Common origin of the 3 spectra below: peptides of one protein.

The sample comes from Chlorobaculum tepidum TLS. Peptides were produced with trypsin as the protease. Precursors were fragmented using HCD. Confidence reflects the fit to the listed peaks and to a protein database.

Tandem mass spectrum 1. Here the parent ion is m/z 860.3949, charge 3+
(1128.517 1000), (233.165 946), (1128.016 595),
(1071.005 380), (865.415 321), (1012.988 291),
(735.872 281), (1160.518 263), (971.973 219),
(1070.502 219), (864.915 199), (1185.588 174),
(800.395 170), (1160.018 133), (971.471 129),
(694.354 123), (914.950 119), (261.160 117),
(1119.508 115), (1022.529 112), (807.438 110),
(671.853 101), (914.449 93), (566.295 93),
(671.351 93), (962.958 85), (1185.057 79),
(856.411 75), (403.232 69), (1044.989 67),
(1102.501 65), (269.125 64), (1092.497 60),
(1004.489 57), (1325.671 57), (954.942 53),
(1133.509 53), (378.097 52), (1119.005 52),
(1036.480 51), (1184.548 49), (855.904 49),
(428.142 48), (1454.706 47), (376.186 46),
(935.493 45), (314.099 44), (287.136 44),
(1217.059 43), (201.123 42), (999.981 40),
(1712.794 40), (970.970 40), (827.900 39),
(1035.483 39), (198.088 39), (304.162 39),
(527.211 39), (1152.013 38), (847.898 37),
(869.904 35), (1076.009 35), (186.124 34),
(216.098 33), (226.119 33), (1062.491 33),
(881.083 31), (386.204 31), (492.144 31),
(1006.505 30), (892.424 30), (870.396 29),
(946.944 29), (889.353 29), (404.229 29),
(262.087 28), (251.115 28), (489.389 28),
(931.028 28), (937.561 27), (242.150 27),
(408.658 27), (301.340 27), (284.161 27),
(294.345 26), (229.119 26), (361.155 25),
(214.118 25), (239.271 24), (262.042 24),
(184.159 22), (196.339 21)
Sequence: FIDDM[+15.9949]NVEEERYSQLQYVER (confidence 99%)
Annotation: y2+ at 304.162 | y3+ at 403.232 | y4+ at 566.295 | y5+ at 694.354 | y6+ at 807.438 | y7+ at 935.493 | y8+ at 1022.529 | y9+ at 1185.588 | y10++ at 671.351 | y11++ at 735.872 | y12++ at 800.395 | y13++ at 864.915 | y14++ at 914.449 | y15++ at 971.471 | y16++ at 1044.989 | y17++ at 1102.501 | y18++ at 1160.018 | b2+ at 261.160 | b3+ at 376.186 | y2-NH3+ at 287.136 | y3-NH3+ at 386.204 | y13-H2O++ at 855.904 | y15-NH3++ at 962.958 | y16-CH4SO++ at 1012.988 | y16-NH3++ at 1036.480 | y17-CH4SO++ at 1070.502 | y18-CH4SO++ at 1128.016 | a2+ at 233.165 | internal-M[+15.9949]NV at 361.155 | internal-DDM[+15.9949] at 378.097 | internal-DDM[+15.9949]N at 492.144 | y10++ M+1 at 671.853 | y13-H2O++ M+1 at 856.411 | y13++ M+1 at 865.415 | y14++ M+1 at 914.950 | y15++ M+1 at 971.973 | y17-CH4SO++ M+1 at 1071.005 | y18-CH4SO++ M+1 at 1128.517 | y18++ M+1 at 1160.518

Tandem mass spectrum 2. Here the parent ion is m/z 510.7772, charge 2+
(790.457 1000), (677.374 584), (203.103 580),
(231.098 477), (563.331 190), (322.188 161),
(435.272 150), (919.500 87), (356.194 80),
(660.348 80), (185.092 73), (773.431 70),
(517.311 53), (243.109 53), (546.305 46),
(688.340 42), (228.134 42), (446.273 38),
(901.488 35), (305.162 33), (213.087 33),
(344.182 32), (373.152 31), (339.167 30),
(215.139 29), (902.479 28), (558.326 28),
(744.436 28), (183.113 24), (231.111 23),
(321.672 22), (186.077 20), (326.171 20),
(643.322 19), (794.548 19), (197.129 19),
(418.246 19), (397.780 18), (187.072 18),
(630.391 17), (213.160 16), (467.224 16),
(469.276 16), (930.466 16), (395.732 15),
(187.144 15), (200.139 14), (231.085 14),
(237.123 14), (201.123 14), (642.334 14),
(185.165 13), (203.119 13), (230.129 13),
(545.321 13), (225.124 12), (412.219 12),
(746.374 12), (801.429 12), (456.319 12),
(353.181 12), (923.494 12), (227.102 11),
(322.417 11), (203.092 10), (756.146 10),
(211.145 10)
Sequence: TELNQLFR (confidence 99%)
Annotation: y2+ at 322.188 | y3+ at 435.272 | y4+ at 563.331 | y5+ at 677.374 | y6+ at 790.457 | y6++ at 395.732 | y7+ at 919.500 | b2+ at 231.098 | b3+ at 344.182 | y2-NH3+ at 305.162 | y3-NH3+ at 418.246 | y4-H2O+ at 545.321 | y4-NH3+ at 546.305 | y5-NH3+ at 660.348 | y6-NH3+ at 773.431 | y7-H2O+ at 901.488 | y7-NH3+ at 902.479 | b2-H2O+ at 213.087 | b3-H2O+ at 326.171 | a2+ at 203.103 | internal-LN-CO at 200.139 | internal-LN at 228.134 | internal-NQ at 243.109 | internal-LNQ at 356.194 | internal-LNQL at 469.276

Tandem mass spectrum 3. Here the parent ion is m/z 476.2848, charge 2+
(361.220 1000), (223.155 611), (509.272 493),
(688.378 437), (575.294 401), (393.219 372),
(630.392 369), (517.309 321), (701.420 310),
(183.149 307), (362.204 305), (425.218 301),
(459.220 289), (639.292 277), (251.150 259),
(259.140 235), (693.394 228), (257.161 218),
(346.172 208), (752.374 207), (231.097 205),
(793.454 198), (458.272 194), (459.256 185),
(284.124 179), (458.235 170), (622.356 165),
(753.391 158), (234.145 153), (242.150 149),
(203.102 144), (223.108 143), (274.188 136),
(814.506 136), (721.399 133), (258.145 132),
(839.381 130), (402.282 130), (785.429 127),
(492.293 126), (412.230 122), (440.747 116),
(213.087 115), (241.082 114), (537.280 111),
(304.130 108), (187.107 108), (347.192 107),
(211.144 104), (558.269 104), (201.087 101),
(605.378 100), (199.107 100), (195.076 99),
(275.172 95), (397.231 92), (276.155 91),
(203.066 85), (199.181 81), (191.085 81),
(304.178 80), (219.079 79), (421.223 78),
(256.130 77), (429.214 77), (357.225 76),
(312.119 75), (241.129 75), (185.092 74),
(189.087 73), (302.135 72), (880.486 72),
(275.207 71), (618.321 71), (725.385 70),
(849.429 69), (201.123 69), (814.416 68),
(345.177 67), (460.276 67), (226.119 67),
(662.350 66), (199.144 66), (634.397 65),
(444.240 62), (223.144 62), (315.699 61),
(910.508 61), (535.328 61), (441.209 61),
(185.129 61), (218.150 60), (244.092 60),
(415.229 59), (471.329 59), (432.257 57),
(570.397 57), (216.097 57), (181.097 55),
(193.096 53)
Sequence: HIAVALAEK (confidence 99%)
Annotation: y2+ at 276.155 | y3+ at 347.192 | y4+ at 460.276 | y7+ at 701.420 | y8+ at 814.506 | b2+ at 251.150 | b5+ at 492.293 | b6+ at 605.378 | y2-H2O+ at 258.145 | b3-H2O+ at 304.178 | a2+ at 223.155

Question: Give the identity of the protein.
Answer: Oxidoreductase, FAD-binding (CT1139, Q8KDB5).

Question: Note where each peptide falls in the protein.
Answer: FIDDMNVEEERYSQLQYVER (490-509), TELNQLFR (563-570), HIAVALAEK (1130-1138).

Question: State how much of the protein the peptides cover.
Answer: covered=37; length=1160 residues; coverage=3%